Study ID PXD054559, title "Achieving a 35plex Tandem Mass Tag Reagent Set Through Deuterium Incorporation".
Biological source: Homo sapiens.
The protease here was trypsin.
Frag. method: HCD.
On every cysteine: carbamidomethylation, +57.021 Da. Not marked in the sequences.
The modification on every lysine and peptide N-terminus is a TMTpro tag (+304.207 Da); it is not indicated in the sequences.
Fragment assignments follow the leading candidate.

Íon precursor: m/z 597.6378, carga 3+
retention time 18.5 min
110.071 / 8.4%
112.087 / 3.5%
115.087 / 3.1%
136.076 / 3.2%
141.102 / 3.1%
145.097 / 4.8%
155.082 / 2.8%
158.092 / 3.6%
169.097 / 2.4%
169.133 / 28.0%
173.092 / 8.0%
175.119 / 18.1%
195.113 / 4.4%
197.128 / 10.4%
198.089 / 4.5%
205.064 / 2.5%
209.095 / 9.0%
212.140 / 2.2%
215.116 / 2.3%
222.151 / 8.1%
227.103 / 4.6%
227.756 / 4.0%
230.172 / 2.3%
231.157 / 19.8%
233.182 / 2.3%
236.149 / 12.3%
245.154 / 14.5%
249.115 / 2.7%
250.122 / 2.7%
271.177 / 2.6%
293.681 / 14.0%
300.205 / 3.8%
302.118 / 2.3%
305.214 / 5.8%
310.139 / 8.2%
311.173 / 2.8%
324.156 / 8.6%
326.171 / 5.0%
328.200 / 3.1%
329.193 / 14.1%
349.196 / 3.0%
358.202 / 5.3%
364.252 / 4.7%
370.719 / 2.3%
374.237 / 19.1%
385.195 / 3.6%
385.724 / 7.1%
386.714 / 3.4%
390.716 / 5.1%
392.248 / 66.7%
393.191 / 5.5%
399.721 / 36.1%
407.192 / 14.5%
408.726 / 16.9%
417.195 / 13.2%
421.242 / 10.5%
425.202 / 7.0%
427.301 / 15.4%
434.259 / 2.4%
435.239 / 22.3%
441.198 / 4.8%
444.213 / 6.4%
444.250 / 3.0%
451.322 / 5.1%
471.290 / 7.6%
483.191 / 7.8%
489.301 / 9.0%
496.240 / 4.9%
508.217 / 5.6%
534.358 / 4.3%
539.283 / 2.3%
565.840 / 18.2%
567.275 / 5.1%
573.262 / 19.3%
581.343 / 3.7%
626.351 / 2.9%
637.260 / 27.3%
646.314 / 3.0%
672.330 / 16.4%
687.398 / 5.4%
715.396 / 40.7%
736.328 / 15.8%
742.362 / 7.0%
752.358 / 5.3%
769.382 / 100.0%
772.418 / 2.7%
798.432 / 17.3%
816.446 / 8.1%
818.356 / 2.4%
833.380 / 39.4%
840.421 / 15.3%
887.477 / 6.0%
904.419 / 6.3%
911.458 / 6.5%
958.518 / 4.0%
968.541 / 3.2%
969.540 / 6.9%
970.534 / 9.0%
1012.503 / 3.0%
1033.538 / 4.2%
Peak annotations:
y1: 175.119
y3: 393.191
y4: 508.217
y5: 637.260
y6: 736.328
y7: 833.380
y7++: 417.195
y8: 904.419
b1: 392.248
b2: 489.301
b4: 715.396
b5: 816.446
b6: 887.477
b7: 958.518
y1-NH3: 158.092
y3-CH4SO: 329.193
y5-CH4SO: 573.262
y6-CH4SO: 672.330
y7-CH4SO: 769.382
y7-CH4SO++: 385.195
y8-CH4SO: 840.421
y9-CH4SO: 911.458
y10-CH4SO: 1012.503
b2-H2O: 471.290
b5-H2O: 798.432
a1: 364.252
a4: 687.398
PPE internal: 324.156
PVE internal: 326.171
PPET internal: 425.202
PVED internal: 441.198
PPETA internal: 496.240
PPETAA internal: 567.275
R-NH3 immonium: 112.087
whole tag: 305.214
Proposed peptides:
- SPPETAAPVEDM[Oxidation]AR	0.99
Error: +4.2 ppm
Intensity explained: 53%
Cleavages seen: 11 of 13
Observed mass: 1789.892 Da